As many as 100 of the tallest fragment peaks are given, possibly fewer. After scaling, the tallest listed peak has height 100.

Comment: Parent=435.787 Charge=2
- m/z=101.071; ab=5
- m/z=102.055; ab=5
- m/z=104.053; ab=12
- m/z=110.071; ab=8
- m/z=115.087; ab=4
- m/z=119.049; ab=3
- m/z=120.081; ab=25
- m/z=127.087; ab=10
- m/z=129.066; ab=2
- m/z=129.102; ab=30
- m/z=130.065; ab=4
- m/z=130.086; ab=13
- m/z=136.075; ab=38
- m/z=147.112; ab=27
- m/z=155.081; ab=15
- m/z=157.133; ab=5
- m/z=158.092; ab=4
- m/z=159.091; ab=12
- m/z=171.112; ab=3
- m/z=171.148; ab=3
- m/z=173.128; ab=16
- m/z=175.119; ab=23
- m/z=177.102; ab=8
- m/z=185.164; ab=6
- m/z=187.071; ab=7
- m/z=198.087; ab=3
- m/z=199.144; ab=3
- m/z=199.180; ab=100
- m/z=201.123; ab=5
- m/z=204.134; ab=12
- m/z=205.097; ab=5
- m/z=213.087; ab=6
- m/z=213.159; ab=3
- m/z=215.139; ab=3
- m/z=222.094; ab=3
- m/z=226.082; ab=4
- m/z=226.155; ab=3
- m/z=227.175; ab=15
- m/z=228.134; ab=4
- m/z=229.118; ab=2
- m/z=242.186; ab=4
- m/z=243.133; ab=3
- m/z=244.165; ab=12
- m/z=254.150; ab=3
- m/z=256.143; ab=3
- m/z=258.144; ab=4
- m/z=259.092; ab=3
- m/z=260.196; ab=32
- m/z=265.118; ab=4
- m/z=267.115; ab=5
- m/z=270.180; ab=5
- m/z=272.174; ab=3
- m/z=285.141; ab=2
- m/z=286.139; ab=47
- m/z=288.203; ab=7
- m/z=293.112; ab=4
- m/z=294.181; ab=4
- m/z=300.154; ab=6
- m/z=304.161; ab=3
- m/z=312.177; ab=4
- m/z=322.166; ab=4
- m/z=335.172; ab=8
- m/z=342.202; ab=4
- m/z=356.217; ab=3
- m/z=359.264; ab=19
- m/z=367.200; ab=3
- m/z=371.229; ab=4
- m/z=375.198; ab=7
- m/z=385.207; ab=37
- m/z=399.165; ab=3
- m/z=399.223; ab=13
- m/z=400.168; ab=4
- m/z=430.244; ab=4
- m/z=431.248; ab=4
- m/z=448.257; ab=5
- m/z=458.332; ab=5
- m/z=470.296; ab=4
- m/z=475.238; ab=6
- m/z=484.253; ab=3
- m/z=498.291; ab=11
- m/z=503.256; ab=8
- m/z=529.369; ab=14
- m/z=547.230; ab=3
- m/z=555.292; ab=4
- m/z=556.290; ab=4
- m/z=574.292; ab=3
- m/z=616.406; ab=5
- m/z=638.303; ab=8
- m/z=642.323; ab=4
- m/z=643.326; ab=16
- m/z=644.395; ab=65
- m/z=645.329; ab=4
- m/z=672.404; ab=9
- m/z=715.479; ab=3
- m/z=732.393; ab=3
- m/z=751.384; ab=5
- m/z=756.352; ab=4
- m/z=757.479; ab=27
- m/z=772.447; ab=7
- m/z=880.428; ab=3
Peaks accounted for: [(147.112, "y1 +K"), (260.196, "y2 +I"), (359.264, "y3 +V"), (458.332, "y4 +V"), (529.369, "y5 +A"), (644.395, "y6 +D"), (757.479, "y7 +L"), (227.175, "b2 +LL"), (342.202, "b3 +D"), (129.102, "y1-H2O"), (130.086, "y1-NH3"), (242.186, "y2-H2O"), (199.180, "a2"), (270.180, "int. AVV"), (286.139, "int. DAV"), (300.154, "int. LDA"), (385.207, "int. DAVV"), (399.223, "int. LDAV")]
Candidate: LLDAVVIK (prob. 0.99)
PTMs: none
Monoisotopic mass: 869.5586 Da
Explained intensity: 48%
Cleavages seen: 7 of 7
Protein: Serrate RNA effector molecule homolog isoform X1 (LOC116292141, A0A6P8HFQ9)
Position in protein: 253-260
Neutral mass: 869.559 Da

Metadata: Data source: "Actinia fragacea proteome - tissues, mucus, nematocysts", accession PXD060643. Origin (species): Actinia fragacea. Sample details: material: nematocysts; extract: SDT buffer protein extract, trypsin digest. Digestion: trypsin. Mass spectrometer: Q Exactive HF.